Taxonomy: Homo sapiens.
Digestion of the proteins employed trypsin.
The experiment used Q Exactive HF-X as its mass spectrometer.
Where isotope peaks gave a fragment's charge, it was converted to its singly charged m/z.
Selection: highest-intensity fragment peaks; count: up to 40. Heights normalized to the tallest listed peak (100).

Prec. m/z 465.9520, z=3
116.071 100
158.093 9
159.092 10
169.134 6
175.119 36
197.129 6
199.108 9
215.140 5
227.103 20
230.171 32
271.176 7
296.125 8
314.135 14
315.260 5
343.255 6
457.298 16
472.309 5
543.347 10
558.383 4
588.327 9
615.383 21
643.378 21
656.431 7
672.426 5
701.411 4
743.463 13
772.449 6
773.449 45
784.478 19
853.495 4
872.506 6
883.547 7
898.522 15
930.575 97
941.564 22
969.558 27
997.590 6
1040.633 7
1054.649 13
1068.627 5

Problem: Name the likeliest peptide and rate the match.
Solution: VPESIK[+229.1629]NALVP - 0.99

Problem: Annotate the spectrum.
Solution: 116.071 y1 | 230.171 tag ion | 784.478 internal-PESIK[+229.1629] | 898.522 internal-PESIK[+229.1629]N | 314.135 internal-PES | 543.347 internal-K[+229.1629]NA | 296.125 internal-PES-H2O | 1040.633 a8 | 656.431 internal-IK[+229.1629]NA | 883.547 b6 | 997.590 b7 | 197.129 b2 | 169.134 a2 | 215.140 y2 | 1068.627 b8 | 672.426 internal-SIK[+229.1629]N | 558.383 internal-SIK[+229.1629]

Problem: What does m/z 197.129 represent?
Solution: m/z 197.129, ion b2, the first 2 residues (VP), charge 1+.

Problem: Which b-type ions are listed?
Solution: b2, b6, b7 and b8.

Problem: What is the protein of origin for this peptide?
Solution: 3'(2'),5'-bisphosphate nucleotidase 1 (BPNT1, O95861), residues 298 to 308.